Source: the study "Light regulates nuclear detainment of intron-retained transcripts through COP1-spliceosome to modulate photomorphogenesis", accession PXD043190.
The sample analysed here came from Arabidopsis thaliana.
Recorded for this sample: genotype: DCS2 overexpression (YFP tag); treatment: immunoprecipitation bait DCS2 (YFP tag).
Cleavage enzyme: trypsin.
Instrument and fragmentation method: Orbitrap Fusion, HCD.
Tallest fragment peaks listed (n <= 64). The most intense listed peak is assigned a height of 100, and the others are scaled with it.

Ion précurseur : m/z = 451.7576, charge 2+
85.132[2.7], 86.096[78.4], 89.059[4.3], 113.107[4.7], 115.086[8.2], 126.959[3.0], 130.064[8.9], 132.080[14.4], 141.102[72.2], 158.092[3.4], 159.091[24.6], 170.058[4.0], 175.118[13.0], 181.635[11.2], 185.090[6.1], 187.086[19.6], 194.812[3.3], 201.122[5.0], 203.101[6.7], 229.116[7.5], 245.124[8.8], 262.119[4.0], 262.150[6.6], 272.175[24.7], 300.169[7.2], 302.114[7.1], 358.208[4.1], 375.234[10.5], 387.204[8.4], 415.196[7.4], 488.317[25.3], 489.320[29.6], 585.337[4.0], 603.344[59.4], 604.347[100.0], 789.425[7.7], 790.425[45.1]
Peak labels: imm L/I = 86.096, y1-17 = 158.092, imm W = 159.091, y1 = 175.118, int(LS) = 201.122, int(DL) = 229.116, y2-17 = 245.124, y2 = 262.150, a2 = 272.175, b2 = 300.169, int(WD) = 302.114, y3-17 = 358.208, y3 = 375.234, a3 = 387.204, b3 = 415.196, y4 = 488.317, y5-18 = 585.337, y5 = 603.344, y6 = 789.425
Interpretation: LWDLLSR
Match probability: 0.99
PTMs: none
Molecular formula: C42H67N11O11
Precursor mass error: -1.7 ppm
Share of listed intensity explained: 47%
Bonds covered: 6 of 6